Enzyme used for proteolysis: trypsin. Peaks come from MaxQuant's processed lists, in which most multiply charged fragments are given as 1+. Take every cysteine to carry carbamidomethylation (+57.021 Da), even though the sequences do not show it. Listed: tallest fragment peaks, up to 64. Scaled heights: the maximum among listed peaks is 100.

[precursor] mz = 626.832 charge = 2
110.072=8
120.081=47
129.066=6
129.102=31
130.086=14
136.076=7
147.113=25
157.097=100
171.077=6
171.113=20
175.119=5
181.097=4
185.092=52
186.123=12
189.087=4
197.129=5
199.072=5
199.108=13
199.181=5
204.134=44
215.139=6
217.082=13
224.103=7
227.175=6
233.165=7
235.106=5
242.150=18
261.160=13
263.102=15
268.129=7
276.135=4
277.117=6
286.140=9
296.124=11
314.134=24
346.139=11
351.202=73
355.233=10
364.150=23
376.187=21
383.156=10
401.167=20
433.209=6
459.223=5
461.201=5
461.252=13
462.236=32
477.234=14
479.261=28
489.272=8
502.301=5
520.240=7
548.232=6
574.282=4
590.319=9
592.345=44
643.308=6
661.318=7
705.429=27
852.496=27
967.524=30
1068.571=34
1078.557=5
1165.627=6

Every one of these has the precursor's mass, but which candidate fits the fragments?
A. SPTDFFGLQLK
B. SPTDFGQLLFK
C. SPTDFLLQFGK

SPTDFLLQFGK, candidate C. Matches (b and y ions) = 10 for A, 10 for B and 15 for C.

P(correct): 99%
Peak identities: 120.081 F immonium, 129.102 y1-H2O, 130.086 y1-NH3, 147.113 y1, 157.097 a2, 171.113 internal PT-CO, 181.097 internal PT-H2O, 185.092 b2, 186.123 y2-H2O, 189.087 internal TD-CO, 199.072 internal TD-H2O, 199.108 internal PT, 199.181 internal LL-CO, 204.134 y2, 217.082 internal TD, 227.175 internal LL, 233.165 internal FL-CO, 235.106 internal DF-CO, 242.150 internal LQ, 261.160 internal FL, 263.102 internal DF, 268.129 b3-H2O, 276.135 internal QF, 286.140 b3, 296.124 internal PTD-H2O, 314.134 internal PTD, 346.139 internal TDF-H2O, 351.202 y3, 355.233 internal LLQ, 364.150 internal TDF, 376.187 internal DFL, 383.156 b4-H2O, 401.167 b4, 461.201 internal PTDF, 461.252 y4-H2O, 462.236 y4-NH3, 477.234 internal TDFL, 479.261 y4, 489.272 internal DFLL, 502.301 internal FLLQ, 520.240 a5, 548.232 b5, 592.345 y5, 643.308 b6-H2O, 661.318 b6, 705.429 y6, 852.496 y7, 967.524 y8, 1068.571 y9, 1165.627 y10